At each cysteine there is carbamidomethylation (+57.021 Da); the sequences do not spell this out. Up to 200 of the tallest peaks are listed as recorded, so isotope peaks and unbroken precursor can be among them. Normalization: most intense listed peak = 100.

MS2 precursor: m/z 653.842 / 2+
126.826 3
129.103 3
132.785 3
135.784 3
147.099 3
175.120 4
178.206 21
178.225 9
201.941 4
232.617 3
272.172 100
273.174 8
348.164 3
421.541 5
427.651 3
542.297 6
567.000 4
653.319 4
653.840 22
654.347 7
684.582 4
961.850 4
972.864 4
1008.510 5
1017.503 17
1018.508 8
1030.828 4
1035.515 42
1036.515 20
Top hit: GLQKDYSKDPR, 90%
Intensity explained: 73%
Bonds covered: 4 of 10
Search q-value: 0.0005
Measured neutral mass: 1305.669 Da
Order not fixed by the main ion series: G1-Q3, K4-D5, Y6-D9
Annotation: 175.120 = y1; 272.172 = y2; 1008.510 = y8; 542.297 = b5; 1035.515 = b9; 1017.503 = b9-H2O; 653.840 = p++; 273.174 = y2 isotope; 654.347 = p++ isotope; 1018.508 = b9-H2O isotope; 1036.515 = b9 isotope

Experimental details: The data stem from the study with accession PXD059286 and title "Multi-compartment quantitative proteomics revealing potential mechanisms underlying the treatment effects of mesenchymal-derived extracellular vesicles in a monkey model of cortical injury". In terms of species, the sample is from Macaca mulatta. Experimental condition: material: depleted plasma; health: cortical injury of primary motor cortex; time: 14 days after injury (before second infusion). Digestion was done with trypsin. How were the spectra acquired? On Orbitrap Fusion Lumos, using HCD.